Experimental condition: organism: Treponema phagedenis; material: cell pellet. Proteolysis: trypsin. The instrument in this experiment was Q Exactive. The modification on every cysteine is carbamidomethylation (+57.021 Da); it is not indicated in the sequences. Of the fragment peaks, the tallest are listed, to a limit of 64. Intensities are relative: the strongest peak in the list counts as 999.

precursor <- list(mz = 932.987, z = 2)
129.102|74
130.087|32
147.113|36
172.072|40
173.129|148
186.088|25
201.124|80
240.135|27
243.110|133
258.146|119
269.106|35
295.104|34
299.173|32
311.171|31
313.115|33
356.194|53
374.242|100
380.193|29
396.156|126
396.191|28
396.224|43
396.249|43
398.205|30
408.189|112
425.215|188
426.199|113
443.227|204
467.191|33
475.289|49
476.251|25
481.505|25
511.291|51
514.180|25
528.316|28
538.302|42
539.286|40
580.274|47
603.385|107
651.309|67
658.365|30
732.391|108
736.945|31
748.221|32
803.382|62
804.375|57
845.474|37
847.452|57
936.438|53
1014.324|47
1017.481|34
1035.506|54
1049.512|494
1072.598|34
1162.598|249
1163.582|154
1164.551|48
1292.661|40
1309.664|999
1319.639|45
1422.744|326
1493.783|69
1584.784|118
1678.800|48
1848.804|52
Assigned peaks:
| m/z | ion |
|---|---|
| 147.113 | y1 |
| 374.242 | y3 |
| 475.289 | y4 |
| 603.385 | y5 |
| 847.452 | y7 |
| 1049.512 | y9 |
| 1162.598 | y10 |
| 1309.664 | y11 |
| 1422.744 | y12 |
| 1493.783 | y13 |
| 201.124 | b2 |
| 258.146 | b3 |
| 443.227 | b5 |
| 129.102 | y1-H2O |
| 130.087 | y1-NH3 |
| 240.135 | b3-H2O |
| 425.215 | b5-H2O |
| 426.199 | b5-NH3 |
| 538.302 | b6-H2O |
| 539.286 | b6-NH3 |
| 173.129 | a2 |
| 172.072 | internal GN |
| 186.088 | internal NA |
| 243.110 | internal GNA |
| 299.173 | internal NAI |
| 356.194 | internal IGNA |
Candidate peptides: {"SIGNAIFLSDDEKTVQK": 0.99}
Modified residues: none; Formula: C81H133N21O29; Monoisotopic mass: 1863.9578 Da; Share of listed intensity explained: 67%; Bonds covered: 12 of 16; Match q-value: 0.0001; Protein match: Tryptophan--tRNA ligase (trpS, A0A0B7GX31); Residues: 201-217; Order not fixed by the main ion series: S1-I2, S9-D10, D11-E12, V15-Q16